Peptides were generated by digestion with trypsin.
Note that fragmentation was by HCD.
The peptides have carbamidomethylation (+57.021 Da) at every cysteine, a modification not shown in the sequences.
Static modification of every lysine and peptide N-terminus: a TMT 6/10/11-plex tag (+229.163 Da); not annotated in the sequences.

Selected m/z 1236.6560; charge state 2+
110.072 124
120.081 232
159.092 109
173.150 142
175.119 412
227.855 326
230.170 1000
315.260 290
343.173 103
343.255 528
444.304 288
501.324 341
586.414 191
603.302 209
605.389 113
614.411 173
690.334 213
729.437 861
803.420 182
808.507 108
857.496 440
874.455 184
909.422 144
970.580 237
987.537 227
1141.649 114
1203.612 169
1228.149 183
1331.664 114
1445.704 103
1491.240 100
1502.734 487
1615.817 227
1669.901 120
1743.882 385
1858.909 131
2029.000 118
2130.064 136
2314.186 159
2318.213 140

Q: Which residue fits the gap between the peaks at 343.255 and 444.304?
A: The observed gap, 101.049, agrees with the residue mass of threonine (T), 101.048.

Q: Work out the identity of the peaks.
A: imm. W = 159.092, y1+ = 175.119, cleaved tag = 230.170, a1+ = 315.260, y3-NH3+ = 343.173, b1+ = 343.255, b2+ = 444.304, b3+ = 501.324, a4+ = 586.414, y5+ = 603.302, b4+ = 614.411, y6+ = 690.334, b5+ = 729.437, y7+ = 803.420, b6+ = 857.496, y8+ = 874.455, b7+ = 970.580, y9+ = 987.537, b9+ = 1141.649, y11+ = 1203.612, precursor-NH3++ = 1228.149, y12+ = 1331.664, y14+ = 1502.734, y15+ = 1615.817, b14+ = 1669.901, y16+ = 1743.882, y17+ = 1858.909, y19+ = 2029.000, y20+ = 2130.064

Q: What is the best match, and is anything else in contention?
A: LTGLDQLGNQSELALSGWNAR (confidence 99%)

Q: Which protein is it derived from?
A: Peptide deformylase (CG6482, Q9VGY2), residues 174 to 194.

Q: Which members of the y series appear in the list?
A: y1, y5, y6, y7, y8, y9, y11, y12, y14, y15, y16, y17, y19 and y20.

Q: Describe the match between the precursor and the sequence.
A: The theoretical value, m/z 1236.6558, yields a relative error of +0.1 ppm.